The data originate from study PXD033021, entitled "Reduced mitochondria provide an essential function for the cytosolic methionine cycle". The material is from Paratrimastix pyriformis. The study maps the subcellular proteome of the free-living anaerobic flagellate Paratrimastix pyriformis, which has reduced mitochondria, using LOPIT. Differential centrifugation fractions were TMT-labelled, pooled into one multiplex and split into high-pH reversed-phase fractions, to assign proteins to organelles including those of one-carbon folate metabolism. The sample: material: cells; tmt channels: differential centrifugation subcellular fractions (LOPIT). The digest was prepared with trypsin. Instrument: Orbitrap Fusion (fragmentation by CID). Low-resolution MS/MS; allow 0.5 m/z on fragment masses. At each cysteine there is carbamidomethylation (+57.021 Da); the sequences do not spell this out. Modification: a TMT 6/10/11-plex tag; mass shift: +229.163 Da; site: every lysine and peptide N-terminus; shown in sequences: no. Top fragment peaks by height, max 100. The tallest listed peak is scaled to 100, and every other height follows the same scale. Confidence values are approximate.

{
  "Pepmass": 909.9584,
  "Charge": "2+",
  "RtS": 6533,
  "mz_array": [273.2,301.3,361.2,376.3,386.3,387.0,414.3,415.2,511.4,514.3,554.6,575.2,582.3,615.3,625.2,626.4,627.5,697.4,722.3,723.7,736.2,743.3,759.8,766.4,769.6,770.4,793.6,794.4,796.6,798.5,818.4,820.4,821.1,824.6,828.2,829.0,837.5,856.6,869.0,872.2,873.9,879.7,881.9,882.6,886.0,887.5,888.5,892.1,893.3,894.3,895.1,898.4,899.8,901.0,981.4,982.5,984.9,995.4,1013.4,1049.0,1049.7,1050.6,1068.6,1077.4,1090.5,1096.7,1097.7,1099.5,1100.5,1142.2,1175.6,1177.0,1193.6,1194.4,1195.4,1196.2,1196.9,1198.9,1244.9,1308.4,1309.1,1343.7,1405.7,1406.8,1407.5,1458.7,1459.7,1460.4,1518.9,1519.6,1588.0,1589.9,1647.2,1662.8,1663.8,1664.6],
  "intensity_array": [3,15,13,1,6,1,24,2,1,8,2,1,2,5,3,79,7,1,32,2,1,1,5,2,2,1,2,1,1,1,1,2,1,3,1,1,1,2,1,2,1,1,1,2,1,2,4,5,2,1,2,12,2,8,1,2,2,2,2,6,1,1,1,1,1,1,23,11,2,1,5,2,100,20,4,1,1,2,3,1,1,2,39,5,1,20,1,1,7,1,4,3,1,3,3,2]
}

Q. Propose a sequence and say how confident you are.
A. {"ALPDPTSADFVDEGR": "99%"}

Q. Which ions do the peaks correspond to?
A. {"a(1)": 273.2, "b(1)": 301.3, "y(3)": 361.2, "a(2)": 386.3, "b(2)": 414.3, "b(2) isotope": 415.2, "b(4)": 626.4, "b(4) isotope": 627.5, "y(6)": 722.3, "b(5)": 723.7, "b(6)": 824.6, "p-H2O++": 901.0, "b(8)": 982.5, "b(9)": 1097.7, "y(11)-H2O": 1175.6, "y(11)": 1193.6, "y(11) isotope": 1194.4, "b(10)": 1244.9, "y(13)": 1405.7, "y(13) isotope": 1406.8, "b(12)": 1458.7, "b(12) isotope": 1459.7, "y(14)": 1518.9, "b(13)": 1588.0}

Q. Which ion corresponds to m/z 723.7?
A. The signal at m/z 723.7 is annotated b(5): the first 5 residues (ALPDP), charge 1+.